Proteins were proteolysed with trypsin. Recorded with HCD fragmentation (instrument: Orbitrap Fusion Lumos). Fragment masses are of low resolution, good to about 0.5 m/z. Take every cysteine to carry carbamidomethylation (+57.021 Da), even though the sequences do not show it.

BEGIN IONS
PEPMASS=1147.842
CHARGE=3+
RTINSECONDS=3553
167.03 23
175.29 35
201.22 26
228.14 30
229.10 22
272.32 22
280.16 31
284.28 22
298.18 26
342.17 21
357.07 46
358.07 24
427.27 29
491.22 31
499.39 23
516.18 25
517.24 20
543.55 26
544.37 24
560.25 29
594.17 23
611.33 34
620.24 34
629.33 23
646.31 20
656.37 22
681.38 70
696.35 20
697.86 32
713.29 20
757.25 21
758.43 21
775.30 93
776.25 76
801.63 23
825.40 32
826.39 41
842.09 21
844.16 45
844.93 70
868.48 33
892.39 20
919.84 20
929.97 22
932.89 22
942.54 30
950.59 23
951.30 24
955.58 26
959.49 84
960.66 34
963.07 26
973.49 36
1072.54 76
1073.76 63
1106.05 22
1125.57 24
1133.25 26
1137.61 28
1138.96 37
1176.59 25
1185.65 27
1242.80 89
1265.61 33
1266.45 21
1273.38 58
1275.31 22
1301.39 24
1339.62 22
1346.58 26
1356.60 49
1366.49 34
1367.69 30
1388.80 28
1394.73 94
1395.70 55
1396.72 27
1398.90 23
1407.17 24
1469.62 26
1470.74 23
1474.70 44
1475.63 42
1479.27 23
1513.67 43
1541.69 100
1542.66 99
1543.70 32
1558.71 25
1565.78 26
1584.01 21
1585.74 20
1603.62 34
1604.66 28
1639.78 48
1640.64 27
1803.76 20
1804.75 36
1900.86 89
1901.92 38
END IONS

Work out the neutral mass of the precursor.
3440.504 Da, where the mass equals 3 times (m/z − 1.00728).

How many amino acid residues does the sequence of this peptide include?
Number of residues: 28.

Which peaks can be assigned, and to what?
{"175.29": "y(1)", "594.17": "y(4)", "681.38": "y(5)", "844.16": "y(6)", "959.49": "y(7)", "1072.54": "y(8)", "1474.70": "y(12)", "1603.62": "y(13)", "1803.76": "y(15)", "1900.86": "y(16)", "951.30": "y(16)²⁺", "1398.90": "y(23)²⁺", "499.39": "b(4)", "646.31": "b(5)", "775.30": "b(6)", "973.49": "b(8)", "1265.61": "b(10)", "1394.73": "b(11)", "697.86": "b(11)²⁺", "1541.69": "b(12)", "919.84": "b(15)²⁺", "1585.74": "y(13)-H2O", "629.33": "b(5)-NH3", "758.43": "b(6)-NH3", "955.58": "b(8)-H2O", "1176.59": "b(20)-H2O²⁺", "342.17": "a(3)", "1185.65": "y(9) or b(20)²⁺", "960.66": "y(7) iso1", "1266.45": "b(10) iso1", "1395.70": "b(11) iso1", "1475.63": "y(12) iso1", "1542.66": "b(12) iso1", "1604.66": "y(13) iso1", "1901.92": "y(16) iso1"}

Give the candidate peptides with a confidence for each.
RNVEFEPTYEEFPSLESDSLLDYSCMQR
Chance of being right: 0.99

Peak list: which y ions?
y1, y4, y5, y6, y7, y8, y12, y13, y15, y16 and y23.